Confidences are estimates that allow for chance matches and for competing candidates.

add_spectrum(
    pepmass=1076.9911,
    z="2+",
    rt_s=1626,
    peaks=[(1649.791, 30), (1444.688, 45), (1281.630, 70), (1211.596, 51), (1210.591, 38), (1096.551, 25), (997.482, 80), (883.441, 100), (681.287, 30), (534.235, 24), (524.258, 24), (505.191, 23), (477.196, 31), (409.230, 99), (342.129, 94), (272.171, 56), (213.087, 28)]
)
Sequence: PDEYGFYANVNPYVDHPR
ID confidence: 0.99
Modifications: none; Molecular formula: C99H133N25O30; Bonds covered: 12 of 17; Protein match: Protein-methionine-sulfoxide reductase catalytic subunit MsrP (msrP, P76342); Neutral mass: 2151.968 Da; Cleavage: one end was not made by the enzyme; Stretches of unproven order: P1-D2, G5-F6, P12-V14, P17-R18
Peak labels: 883.441 y(7)+; 409.230 y(3)+; 342.129 b(3)+; 997.482 y(8)+; 1281.630 y(11)+; 272.171 y(2)+; 1211.596 y(10)+ iso1; 1444.688 y(12)+; 1210.591 y(10)+; 477.196 a(4)+; 213.087 b(2)+; 1096.551 y(9)+; 524.258 y(4)+; 505.191 b(4)+

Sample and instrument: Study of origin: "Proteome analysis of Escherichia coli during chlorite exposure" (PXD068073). Sample organism: Escherichia coli. Escherichia coli Spy chaperone was purified and analysed by mass spectrometry for methionine oxidation. Purified Spy was left untreated, oxidised in vitro with H2O2, or oxidised and then treated with MsrP. The design tests whether MsrP reduces Spy methionine sulfoxide. Proteins were subjected to digestion with trypsin. Source instrument: Orbitrap Astral.